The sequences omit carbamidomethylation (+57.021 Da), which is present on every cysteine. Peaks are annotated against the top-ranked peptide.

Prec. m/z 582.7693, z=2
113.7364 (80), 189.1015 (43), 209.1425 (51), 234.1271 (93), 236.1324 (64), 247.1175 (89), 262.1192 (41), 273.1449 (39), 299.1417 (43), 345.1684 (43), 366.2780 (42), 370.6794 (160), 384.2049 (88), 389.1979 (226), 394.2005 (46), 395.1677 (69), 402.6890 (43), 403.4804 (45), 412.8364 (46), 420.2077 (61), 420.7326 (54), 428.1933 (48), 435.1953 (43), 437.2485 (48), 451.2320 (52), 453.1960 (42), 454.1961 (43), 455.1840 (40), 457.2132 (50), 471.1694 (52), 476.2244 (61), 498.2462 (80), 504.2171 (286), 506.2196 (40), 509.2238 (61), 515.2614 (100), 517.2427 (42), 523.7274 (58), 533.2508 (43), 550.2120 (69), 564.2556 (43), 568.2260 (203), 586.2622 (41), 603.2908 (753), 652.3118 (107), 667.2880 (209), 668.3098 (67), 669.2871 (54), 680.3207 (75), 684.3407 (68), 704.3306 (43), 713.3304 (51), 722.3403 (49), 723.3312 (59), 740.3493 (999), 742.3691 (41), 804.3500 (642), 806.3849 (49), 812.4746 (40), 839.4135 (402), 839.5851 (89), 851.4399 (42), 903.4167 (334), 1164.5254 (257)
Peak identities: 453.20 -> y3, 568.23 -> y4, 667.29 -> y5, 804.35 -> y6, 903.42 -> y7, 262.12 -> b2, 498.25 -> b4, 389.20 -> y3-CH4SO, 550.21 -> y4-H2O, 603.29 -> y5-CH4SO, 740.35 -> y6-CH4SO, 234.13 -> a2, 1164.53 -> precursor, 384.20 -> internal-FVH, 451.23 -> internal-VHVD
Candidate sequences:
1. NFVHVDMM(ox)R: 0.50
2. NFVHVDM(ox)MR: 0.50
Positional isomers that this scan does not fully resolve.
Measured neutral mass: 1163.524 Da

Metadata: Proteins were digested with trypsin. Spectra were acquired on timsTOF Pro.